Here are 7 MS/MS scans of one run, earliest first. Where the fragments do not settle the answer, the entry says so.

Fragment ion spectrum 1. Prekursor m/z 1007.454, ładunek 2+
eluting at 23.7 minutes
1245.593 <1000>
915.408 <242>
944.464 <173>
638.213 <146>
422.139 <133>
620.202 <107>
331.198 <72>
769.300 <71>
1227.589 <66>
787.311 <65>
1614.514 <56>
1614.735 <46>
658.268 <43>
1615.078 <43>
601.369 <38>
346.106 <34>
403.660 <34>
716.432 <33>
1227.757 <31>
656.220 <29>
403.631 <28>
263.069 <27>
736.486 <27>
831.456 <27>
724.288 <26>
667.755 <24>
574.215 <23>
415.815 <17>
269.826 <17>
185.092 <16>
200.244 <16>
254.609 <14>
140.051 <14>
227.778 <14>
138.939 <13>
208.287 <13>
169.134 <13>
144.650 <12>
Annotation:
331.198,y3+
716.432,y6+
831.456,y7+
1245.593,y11+
656.220,b5+
769.300,b6+
1227.589,y11-H2O+
422.139,b3-H2O+
638.213,b5-H2O+
185.092,int PS
263.069,int M[Oxidation]D
658.268,int PSDDDK
Top hit: EYM[Oxidation]DTIPSDDDKEKPSK 90%
PTMs: oxidation on M3 | Cleavages seen: 5 of 16 | Stretches of unproven order: E1-T5, P7-D10, K12-K14, P15-K17

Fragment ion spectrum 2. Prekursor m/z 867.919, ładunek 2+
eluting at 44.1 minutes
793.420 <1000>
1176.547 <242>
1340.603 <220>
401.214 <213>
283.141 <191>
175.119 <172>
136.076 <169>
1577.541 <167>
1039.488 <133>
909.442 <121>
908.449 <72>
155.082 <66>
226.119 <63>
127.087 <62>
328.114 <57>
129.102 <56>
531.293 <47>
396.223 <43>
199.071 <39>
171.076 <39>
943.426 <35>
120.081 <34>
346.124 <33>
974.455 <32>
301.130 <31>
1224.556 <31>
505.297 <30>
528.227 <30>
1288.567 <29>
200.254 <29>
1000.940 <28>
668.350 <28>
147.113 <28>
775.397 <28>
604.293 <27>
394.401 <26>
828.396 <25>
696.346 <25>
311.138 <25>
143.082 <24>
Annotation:
175.119,y1+
793.420,y7+
908.449,y8+
1039.488,y9+
1176.547,y10+
155.082,b2+
283.141,b3+
396.223,b4+
696.346,b6+
127.087,a2+
668.350,a6+
226.119,int PQ
301.130,int YH
136.076,imm(Y)
Top hit: GPQLYHMDPSGTYIR 99%
PTMs: none | Cleavages seen: 8 of 14 | Protein: Proteasome subunit alpha type (A0A3Q0KE53) | Stretches of unproven order: G1-P2, P9-I14

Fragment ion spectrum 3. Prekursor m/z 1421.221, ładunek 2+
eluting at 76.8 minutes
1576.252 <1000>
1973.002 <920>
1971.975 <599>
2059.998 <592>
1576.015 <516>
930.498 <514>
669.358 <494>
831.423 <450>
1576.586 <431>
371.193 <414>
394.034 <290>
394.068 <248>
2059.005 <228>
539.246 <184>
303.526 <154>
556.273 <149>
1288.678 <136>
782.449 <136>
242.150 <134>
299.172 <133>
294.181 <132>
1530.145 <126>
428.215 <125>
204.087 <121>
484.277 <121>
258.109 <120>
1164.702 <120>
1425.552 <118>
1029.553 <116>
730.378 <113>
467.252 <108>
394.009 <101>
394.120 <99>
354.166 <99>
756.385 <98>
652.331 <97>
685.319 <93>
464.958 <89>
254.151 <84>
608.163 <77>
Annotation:
294.181,y2+
730.378,y6+
831.423,y7+
930.498,y8+
1029.553,y9+
1288.678,y12+
1973.002,y19+
2059.998,y20+
299.172,b3+
556.273,b5+
669.358,b6+
782.449,b7+
539.246,b5-NH3+
652.331,b6-NH3+
242.150,int QI
258.109,int QE
371.193,int IQE
484.277,int IQEL
Top hit: GQIQELISPGSLTNDTSAVVTATTYFK 90%
PTMs: none | Cleavages seen: 11 of 26 | Stretches of unproven order: G1-I3, Q4-E5, P9-D15, T16-A18, A22-Y25, F26-K27

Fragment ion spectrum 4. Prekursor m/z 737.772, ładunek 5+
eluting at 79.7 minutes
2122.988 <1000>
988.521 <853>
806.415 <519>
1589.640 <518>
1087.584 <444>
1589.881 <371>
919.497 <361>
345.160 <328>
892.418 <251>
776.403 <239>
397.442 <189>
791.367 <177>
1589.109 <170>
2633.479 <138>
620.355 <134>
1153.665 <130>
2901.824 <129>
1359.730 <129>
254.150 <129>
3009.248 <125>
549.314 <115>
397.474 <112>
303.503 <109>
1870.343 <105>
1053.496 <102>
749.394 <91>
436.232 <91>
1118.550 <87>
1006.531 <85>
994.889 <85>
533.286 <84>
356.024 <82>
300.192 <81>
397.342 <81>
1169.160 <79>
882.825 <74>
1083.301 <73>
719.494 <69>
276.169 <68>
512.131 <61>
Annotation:
533.286,y4+
791.367,y6+
892.418,y7+
2122.988,y18+
1118.550,y19++
436.232,b4+
549.314,b5+
620.355,b6+
749.394,b7+
806.415,b8+
919.497,b9+
1006.531,b10+
1053.496,y18-NH3++
988.521,b10-H2O+
1087.584,b11-H2O+
300.192,int LSV
345.160,int IAC[Carbamidomethyl]
Top hit: VQHALAEGLSVIAC[Carbamidomethyl]IGETLSERESNKTEEVC[Carbamidomethyl]VR 90%
PTMs: carbamidomethylation on C14 and carbamidomethylation on C31 | Cleavages seen: 12 of 32 | Stretches of unproven order: V1-A4, V11-C14, G16-K26, V30-R33

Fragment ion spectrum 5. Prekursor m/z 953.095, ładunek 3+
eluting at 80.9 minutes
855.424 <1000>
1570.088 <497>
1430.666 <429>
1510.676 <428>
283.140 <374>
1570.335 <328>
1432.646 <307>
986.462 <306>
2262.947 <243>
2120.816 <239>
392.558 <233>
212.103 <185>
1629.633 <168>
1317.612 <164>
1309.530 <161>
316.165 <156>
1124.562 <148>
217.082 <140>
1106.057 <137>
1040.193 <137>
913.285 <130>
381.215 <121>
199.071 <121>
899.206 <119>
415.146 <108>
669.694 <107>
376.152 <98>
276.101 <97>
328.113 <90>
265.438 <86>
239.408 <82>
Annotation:
381.215,y3+
855.424,y7+
986.462,y8+
1430.666,y12+
217.082,b2+
2262.947,b20+
199.071,b2-H2O+
328.113,b3-H2O+
415.146,b4-H2O+
276.101,int AM[Oxidation]G
316.165,int PAF
376.152,int PYD
Top hit: ESESIVYSWAM[Oxidation]GAPAFEMPYDVSFK 90%
PTMs: oxidation on M11 | Cleavages seen: 6 of 24 | Stretches of unproven order: E1-S2, E3-A13, P14-E17, P19-Y20, D21-V22, S23-K25

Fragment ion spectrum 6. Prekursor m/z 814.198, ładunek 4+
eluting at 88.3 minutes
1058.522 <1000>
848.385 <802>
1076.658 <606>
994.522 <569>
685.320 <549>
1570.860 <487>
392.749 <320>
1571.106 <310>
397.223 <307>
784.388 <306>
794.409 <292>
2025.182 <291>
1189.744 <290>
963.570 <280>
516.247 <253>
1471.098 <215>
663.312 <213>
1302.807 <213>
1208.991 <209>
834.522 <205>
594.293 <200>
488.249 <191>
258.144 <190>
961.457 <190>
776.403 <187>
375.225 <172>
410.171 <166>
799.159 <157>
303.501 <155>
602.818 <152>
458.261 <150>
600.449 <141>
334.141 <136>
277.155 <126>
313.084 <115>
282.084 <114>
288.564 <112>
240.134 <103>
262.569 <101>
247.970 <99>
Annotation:
375.225,y3+
685.320,y5+
848.385,y6+
961.457,y7+
1058.522,y8+
794.409,b7+
258.144,y2-H2O+
458.261,y4-CH4SO+
784.388,y6-CH4SO+
994.522,y8-CH4SO+
516.247,b5-H2O+
663.312,b6-H2O+
776.403,b7-H2O+
334.141,int ADF
397.223,int PLW
410.171,int DFF
488.249,int NPLY
Top hit: SIADFFLINKPKVPLWIVNPLYYM[Oxidation]VEK 60%

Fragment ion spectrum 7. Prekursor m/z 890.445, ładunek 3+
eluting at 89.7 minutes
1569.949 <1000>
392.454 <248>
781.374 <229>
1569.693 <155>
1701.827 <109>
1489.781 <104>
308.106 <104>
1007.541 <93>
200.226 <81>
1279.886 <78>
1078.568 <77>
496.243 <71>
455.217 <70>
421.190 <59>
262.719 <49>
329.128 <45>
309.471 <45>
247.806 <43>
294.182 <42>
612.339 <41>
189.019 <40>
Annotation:
294.182,y2+
496.243,y4+
781.374,y7+
1007.541,y9+
308.106,b2+
421.190,b3+
455.217,int PDIE
Top hit: FC[Carbamidomethyl]ILVEGQPDIEFNLLGDISDFK 90%
PTMs: carbamidomethylation on C2 | Cleavages seen: 6 of 22 | Protein: Rho GDP-dissociation inhibitor-related (G4VK76) | Stretches of unproven order: F1-C2, L4-N14, G17-I19, S20-D21, F22-K23

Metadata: Derived from Schistosoma mansoni. Conditions of this sample: material: esophageal fragment; time: adult, 45 days after mouse infection. The digest was prepared with trypsin.